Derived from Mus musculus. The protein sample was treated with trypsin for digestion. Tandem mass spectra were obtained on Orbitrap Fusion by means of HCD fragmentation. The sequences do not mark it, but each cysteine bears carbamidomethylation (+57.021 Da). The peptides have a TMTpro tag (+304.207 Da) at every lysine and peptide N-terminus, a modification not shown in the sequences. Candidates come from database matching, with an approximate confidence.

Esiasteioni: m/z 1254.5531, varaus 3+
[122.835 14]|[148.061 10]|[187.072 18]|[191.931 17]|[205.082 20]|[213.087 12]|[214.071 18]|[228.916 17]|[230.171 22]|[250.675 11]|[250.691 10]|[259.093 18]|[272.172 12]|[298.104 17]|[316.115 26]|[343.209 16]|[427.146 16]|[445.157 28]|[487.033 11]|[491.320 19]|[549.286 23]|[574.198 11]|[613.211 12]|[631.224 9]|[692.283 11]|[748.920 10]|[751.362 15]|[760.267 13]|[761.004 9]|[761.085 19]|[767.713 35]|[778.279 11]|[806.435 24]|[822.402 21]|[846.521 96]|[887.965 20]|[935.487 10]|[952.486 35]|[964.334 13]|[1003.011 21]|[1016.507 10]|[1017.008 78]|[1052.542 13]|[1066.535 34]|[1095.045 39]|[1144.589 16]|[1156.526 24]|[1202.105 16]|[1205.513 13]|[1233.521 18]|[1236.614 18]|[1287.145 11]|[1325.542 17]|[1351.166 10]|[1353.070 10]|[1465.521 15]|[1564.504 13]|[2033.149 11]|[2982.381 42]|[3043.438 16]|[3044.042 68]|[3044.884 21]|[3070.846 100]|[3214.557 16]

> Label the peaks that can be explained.
y1 +E = 148.061; y7 = 778.279; y9 +GE = 964.334; b2 +ED = 549.286; b4 +MA = 751.362; b5 +A = 822.402; b6 +L = 935.487; b8²⁺ +EK = 748.920; b9²⁺ +D = 806.435; b10²⁺ +Y = 887.965; b11²⁺ +E = 952.486; b12²⁺ +E = 1017.008; b13²⁺ +V = 1066.535; b14²⁺ +G = 1095.045; b15²⁺ +V = 1144.589; b16²⁺ +D = 1202.105; y2-H2O = 259.093; y3-H2O = 316.115; y4-H2O = 445.157; y5-H2O = 574.198; y7-H2O = 760.267; b17-H3PO4²⁺ = 1236.614

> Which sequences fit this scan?
EDMAALEKDYEEVGVDS[+79.9663]VEGEGEEEGEE (prob. 0.98)